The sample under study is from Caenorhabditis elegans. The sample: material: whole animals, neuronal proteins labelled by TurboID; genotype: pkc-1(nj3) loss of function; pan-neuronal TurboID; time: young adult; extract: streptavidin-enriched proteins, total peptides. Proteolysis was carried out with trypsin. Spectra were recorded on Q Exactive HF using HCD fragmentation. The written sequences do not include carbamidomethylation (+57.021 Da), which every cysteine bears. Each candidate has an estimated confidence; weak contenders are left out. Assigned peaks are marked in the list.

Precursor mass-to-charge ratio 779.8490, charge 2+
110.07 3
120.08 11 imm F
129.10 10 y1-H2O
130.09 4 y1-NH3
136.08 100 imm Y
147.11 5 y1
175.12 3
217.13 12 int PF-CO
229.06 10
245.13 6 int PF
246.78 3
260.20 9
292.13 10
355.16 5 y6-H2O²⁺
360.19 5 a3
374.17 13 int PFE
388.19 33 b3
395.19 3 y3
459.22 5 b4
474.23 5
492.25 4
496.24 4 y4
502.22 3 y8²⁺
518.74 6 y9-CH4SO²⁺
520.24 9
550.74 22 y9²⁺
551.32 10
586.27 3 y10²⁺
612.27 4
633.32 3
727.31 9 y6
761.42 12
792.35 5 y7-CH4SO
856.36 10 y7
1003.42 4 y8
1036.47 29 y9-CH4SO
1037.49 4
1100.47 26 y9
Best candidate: (pyro)-QLYAPFECATTM(ox)K
Estimated confidence: 99%
Runners-up: none close
Modifications: cyclisation to pyroglutamate on the N-terminus and oxidation on M12
Molecular formula: C69H103N15O22S2
Error: -0.6 ppm
Bonds covered: 8 of 12
Residues the ladder does not order: Q1-Y3, C8-A9, T11-M12